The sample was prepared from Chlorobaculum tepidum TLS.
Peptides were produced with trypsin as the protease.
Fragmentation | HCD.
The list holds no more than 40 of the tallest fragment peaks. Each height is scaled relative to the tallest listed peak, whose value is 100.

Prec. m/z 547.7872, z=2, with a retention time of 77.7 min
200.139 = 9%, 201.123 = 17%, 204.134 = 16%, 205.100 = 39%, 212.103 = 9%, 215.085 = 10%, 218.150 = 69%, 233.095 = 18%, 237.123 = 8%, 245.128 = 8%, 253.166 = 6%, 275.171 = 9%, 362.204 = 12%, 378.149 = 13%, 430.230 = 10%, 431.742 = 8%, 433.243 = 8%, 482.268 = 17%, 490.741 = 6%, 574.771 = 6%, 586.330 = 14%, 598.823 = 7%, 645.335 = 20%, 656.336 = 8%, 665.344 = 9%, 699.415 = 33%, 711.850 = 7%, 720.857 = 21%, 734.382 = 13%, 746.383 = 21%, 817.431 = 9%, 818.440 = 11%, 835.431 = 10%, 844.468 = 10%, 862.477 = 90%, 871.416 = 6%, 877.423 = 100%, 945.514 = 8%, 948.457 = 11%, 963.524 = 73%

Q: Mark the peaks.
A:
218.150 y2
430.230 y4
586.330 y5
699.415 y6
862.477 y7
431.742 y7^2
963.524 y8
482.268 y8^2
233.095 b2
665.344 b5
877.423 b7
948.457 b8
200.139 y2-18
201.123 y2-17
844.468 y7-18
945.514 y8-18
215.085 b2-18
378.149 b3-18
205.100 a2

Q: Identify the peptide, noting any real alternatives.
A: MTYLRPDAK
Conf.: very strong

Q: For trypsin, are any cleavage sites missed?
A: No.

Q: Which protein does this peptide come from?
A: S-adenosylmethionine synthase (metK, Q8KEG7), residues 166 to 174.